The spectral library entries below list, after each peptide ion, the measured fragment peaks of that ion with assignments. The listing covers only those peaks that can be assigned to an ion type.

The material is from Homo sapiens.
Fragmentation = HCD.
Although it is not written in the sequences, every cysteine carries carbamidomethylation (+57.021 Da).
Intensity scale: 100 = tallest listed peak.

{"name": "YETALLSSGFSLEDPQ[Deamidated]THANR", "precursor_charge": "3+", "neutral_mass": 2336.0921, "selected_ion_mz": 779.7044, "peak_list": [[173.09,12,"int(TA)"],[173.13,9,"int(LS-CO)"],[175.12,11,"y1"],[201.12,14,"int(LS)"],[265.12,42,"a2"],[268.17,12,"int(TAL-H2O)"],[286.18,11,"int(TAL)"],[293.11,35,"b2"],[360.20,12,"y3"],[376.15,15,"b3-H2O"],[394.16,15,"b3"],[447.18,13,"b4-H2O"],[497.26,17,"y4"],[591.28,10,"y10(2+)"],[598.31,17,"y5"],[736.84,12,"y13(2+)"],[823.88,35,"y15(2+)"],[824.40,100,"y7"],[847.43,16,"b8-H2O"],[880.42,29,"y16(2+)"],[936.96,16,"y17(2+)"],[939.43,27,"y8"],[972.48,10,"y18(2+)"],[1023.01,12,"y19(2+)"],[1068.48,31,"y9"],[1163.56,11,"y10-H2O"],[1181.56,35,"y10"],[1268.60,29,"y11"],[1646.75,10,"y15"]]}
Match confidence: 0.99

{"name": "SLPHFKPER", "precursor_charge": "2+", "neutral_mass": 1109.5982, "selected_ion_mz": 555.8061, "peak_list": [[110.07,3,"imm H"],[173.13,15,"a2"],[175.12,8,"y1"],[201.12,4,"b2"],[207.12,5,"int(PH-CO)"],[235.12,24,"int(PH)"],[382.19,2,"int(PHF)"],[401.21,8,"y3"],[407.22,23,"y6(2+)"],[435.23,2,"b4"],[446.74,5,"y7-H2O(2+)"],[455.75,100,"y7(2+)"],[510.28,1,"int(PHFK)"],[512.29,2,"y8(2+)"],[529.31,12,"y4"],[582.30,2,"b5"],[676.38,37,"y5"],[736.38,2,"int(PHFKPE)"],[813.43,12,"y6"],[910.49,18,"y7"],[936.50,1,"b8"]]}
Match confidence: 0.99

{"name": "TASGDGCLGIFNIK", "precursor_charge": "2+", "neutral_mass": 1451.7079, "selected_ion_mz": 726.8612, "peak_list": [[145.10,59,"a2"],[147.11,20,"y1"],[173.09,49,"b2"],[260.09,13,"int(SGD)"],[260.20,17,"y2"],[299.13,5,"b4-H2O"],[374.24,30,"y3"],[414.16,7,"b5-H2O"],[432.17,6,"b5"],[521.31,61,"y4"],[634.39,14,"y5"],[674.38,6,"y6-NH3"],[691.41,100,"y6"],[717.86,7,"parent-H2O(2+)"],[804.50,41,"y7"],[964.52,28,"y8"],[1021.54,53,"y9"],[1136.58,21,"y10"],[1193.60,39,"y11"],[1280.63,53,"y12"]]}
Match confidence: 0.99

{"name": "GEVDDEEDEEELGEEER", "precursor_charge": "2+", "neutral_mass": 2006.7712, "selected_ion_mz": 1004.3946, "peak_list": [[102.06,11,"imm E"],[159.08,15,"a2"],[175.12,31,"y1"],[187.07,93,"b2"],[217.08,9,"int(DE-CO)"],[245.08,17,"int(DE)"],[304.16,14,"y2"],[330.13,10,"int(VDD)"],[401.17,12,"b4"],[433.21,12,"y3"],[619.27,100,"y5"],[645.23,14,"b6"],[732.35,65,"y6"],[861.40,42,"y7"],[990.44,36,"y8"],[1119.47,15,"y9"],[1234.51,56,"y10"],[1276.41,11,"b11"],[1363.55,52,"y11"],[1492.60,12,"y12"],[1607.61,12,"y13"],[1722.62,11,"y14"]]}
Match confidence: 0.99